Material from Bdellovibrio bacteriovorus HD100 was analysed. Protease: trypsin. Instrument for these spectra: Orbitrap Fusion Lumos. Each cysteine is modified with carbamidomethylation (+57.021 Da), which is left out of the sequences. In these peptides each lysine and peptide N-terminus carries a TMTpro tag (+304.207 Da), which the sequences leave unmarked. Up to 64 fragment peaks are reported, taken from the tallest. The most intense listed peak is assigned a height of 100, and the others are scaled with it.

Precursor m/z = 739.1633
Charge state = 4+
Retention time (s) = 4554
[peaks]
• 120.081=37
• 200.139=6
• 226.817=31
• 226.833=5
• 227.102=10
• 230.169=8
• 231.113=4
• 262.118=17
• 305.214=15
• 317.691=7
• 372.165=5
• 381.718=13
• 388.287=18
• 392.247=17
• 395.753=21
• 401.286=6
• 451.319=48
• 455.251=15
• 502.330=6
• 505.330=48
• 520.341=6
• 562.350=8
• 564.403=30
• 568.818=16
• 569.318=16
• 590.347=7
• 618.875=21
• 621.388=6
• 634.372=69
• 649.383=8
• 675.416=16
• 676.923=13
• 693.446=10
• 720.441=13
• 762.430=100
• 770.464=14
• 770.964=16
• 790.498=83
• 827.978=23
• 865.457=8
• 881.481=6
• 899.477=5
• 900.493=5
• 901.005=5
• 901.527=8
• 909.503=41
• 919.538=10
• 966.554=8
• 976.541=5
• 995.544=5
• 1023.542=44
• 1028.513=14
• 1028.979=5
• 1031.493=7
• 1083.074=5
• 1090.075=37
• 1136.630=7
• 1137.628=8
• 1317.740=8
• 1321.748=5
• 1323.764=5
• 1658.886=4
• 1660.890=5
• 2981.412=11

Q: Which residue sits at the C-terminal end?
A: It is lysine (K).

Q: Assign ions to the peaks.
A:
* 120.081 = immonium F
* 227.102 = int EP
* 262.118 = int FN
* 305.214 = whole tag
* 392.247 = b1
* 395.753 = y4^2
* 451.319 = y1
* 502.330 = int SK-H2O
* 505.330 = b2
* 520.341 = int SK
* 562.350 = int KE
* 564.403 = y2
* 621.388 = int TSK
* 634.372 = b3
* 649.383 = int SKE
* 693.446 = y3
* 762.430 = b4
* 770.464 = y8^2
* 770.964 = y8^2 13C
* 790.498 = y4
* 827.978 = y9^2
* 901.527 = y5-H2O
* 909.503 = b5
* 919.538 = y5
* 995.544 = a6
* 1023.542 = b6
* 1136.630 = b7
* 1137.628 = b7 13C

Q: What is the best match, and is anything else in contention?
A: SLEQFNIYDTSKEPEIK (99%)

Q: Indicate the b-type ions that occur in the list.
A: b1, b2, b3, b4, b5, b6 and b7.

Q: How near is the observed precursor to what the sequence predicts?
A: The calculated m/z comes out at 739.1639, for an error of -0.8 ppm.